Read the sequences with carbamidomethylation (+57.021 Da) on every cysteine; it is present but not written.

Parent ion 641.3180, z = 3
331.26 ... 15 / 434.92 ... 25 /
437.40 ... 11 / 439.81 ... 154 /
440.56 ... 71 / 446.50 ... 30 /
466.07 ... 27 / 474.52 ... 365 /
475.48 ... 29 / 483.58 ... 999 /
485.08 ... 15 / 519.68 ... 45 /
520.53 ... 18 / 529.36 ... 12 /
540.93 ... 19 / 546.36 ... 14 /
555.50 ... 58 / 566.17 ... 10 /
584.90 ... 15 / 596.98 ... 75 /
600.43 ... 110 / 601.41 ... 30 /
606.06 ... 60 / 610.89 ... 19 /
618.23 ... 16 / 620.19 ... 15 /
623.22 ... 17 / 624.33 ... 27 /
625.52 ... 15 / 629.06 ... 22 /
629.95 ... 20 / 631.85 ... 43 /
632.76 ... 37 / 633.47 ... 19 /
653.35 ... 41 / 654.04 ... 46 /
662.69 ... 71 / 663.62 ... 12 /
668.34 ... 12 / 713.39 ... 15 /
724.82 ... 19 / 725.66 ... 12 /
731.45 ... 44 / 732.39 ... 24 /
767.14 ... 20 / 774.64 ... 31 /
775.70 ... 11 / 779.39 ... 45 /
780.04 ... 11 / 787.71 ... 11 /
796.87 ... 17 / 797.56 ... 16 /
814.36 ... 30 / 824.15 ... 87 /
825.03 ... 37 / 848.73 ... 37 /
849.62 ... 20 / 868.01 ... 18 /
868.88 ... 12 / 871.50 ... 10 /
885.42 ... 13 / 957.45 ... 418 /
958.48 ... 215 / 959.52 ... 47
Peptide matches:
#1 ILYSHLDDPHGQEIER | high
Formula: C84H128N24O28
Mass error: -0.4 ppm
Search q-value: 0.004
From protein: Aconitate hydratase, mitochondrial (LEL_01456, A0A168KMZ8)
Location: 76-91
Observed mass: 1920.932 Da
Order not shown by the fragments: I1-D8, P9-H10, G11-R16
Peak assignments:
y6	731.45
y8²⁺	483.58
b8	957.45
y8-H2O²⁺	474.52
y6 iso1	732.39
b8 iso1	958.48

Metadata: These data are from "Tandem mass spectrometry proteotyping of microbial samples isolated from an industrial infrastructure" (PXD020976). Microbial isolates from water of two industrial radionuclide storage pools were cultured and identified by tandem mass spectrometry proteotyping (phylopeptidomics). Each isolate proteome was analysed to determine its taxonomy, with no experimental comparison between conditions. Protease: trypsin. For these measurements the instrument was LTQ Orbitrap. Low-resolution MS/MS; allow 0.5 m/z on fragment masses.